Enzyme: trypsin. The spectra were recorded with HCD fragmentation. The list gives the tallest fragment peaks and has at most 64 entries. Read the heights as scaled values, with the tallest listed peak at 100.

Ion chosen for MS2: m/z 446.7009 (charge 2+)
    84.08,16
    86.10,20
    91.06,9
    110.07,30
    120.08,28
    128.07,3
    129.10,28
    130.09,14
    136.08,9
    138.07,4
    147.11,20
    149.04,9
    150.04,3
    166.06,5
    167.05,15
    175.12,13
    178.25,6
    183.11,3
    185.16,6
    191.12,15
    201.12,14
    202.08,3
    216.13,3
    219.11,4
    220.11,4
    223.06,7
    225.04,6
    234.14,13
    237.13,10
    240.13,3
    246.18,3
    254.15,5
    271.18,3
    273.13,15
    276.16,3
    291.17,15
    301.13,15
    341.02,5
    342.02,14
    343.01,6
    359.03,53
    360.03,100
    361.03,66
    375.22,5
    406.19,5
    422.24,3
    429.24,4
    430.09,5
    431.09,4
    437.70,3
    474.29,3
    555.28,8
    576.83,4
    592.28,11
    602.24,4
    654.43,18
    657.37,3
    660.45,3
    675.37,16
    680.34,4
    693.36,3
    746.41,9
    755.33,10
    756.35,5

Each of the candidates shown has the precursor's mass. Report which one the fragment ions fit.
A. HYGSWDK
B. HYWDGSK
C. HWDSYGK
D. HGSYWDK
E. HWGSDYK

It's B: HYWDGSK. The b and y ions that match come to 4 for A, 8 for B, 2 for C, 2 for D and 2 for E.

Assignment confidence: 99%
Peak annotations: y1 +K 147.11; y2 +S 234.14; y3 +G 291.17; y4 +D 406.19; y5 +W 592.28; y6 +Y 755.33; b2 +HY 301.13; b4 +WD 602.24; y1-H2O 129.10; y1-NH3 130.09; y2-H2O 216.13; a2 273.13; immonium K-NH3 84.08; immonium H 110.07; immonium Y 136.08